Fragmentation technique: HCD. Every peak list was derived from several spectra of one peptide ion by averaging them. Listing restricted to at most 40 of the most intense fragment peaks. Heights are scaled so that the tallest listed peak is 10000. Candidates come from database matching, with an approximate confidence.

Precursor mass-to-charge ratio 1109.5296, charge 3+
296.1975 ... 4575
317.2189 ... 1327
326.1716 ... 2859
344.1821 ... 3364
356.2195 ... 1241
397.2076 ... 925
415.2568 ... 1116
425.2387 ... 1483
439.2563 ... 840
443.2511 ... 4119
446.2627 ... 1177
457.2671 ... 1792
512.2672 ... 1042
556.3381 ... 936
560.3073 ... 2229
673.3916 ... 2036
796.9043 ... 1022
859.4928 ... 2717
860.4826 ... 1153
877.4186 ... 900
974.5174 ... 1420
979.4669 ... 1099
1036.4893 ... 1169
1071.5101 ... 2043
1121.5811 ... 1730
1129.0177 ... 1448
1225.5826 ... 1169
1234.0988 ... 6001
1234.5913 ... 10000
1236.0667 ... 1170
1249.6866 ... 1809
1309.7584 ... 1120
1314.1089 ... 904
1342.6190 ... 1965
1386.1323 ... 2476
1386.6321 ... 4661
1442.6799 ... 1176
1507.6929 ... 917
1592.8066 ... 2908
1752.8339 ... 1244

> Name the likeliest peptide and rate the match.
VTLELSGC[Carbamidomethyl]PIDANGFC[Carbamidomethyl]PMDKFDSVLNEAVK (prob. 99%)

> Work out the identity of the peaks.
317.2189: y3
446.2627: y4
560.3073: y5
673.3916: y6
859.4928: y8
974.5174: y9
1121.5811: y10
1249.6866: y11
1592.8066: y14
796.9043: y14++
1752.8339: y15
1071.5101: y19++
1129.0177: y20++
1234.0988: y22++
1314.1089: y23++
1342.6190: y24++
1386.1323: y25++
1442.6799: y26++
443.2511: b4
556.3381: b5
296.1975: b3-H2O
425.2387: b4-H2O
415.2568: a4
326.1716: PID internal
344.1821: TLE internal
356.2195: LEL internal
397.2076: PIDA internal
457.2671: TLEL internal
860.4826: y8 M+1
1234.5913: y22++ M+1
1386.6321: y25++ M+1

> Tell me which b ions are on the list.
b4 and b5.

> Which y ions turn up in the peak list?
y3, y4, y5, y6, y8, y9, y10, y11, y14, y15, y19, y20, y22, y23, y24, y25 and y26.